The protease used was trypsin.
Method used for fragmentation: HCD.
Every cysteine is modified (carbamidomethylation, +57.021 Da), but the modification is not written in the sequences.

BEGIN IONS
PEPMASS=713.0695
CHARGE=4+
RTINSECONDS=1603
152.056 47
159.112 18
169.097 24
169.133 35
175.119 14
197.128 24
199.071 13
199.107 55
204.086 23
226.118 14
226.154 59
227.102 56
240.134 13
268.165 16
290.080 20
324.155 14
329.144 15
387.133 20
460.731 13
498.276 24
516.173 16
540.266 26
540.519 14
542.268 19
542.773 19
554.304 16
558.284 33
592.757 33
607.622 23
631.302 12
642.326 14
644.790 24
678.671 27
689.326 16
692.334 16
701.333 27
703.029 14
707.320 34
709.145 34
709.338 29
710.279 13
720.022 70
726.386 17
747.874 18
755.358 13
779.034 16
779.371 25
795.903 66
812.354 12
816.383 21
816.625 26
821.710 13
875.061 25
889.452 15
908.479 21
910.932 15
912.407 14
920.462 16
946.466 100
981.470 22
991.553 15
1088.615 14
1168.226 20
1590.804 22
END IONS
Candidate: PECEADDGCPKPPEIAHGYVEHSVR (0.90)
Mods: only the fixed ones
Molecular formula: C120H181N35O42S2
Calculated monoisotopic mass: 2848.2545 Da
Precursor error: -2.0 ppm
Termini: one end was not made by the enzyme
Stretches of unproven order: P1-E2, A5-C9, P10-K11, P12-A16, V20-E21, H22-V24
Fragment ions: 175.12: y1 | 199.11: a2 | 227.10: b2 | 324.16: int. PPE | 387.13: b3 | 498.28: y4 | 516.17: b4 | 542.27: y9²⁺ | 542.77: y9²⁺ M+1 | 726.39: y6 | 795.90: y14²⁺ | 821.71: y22³⁺ | 875.06: y23³⁺ | 889.45: y7 | 908.48: y16²⁺ | 946.47: y8 | 1590.80: y14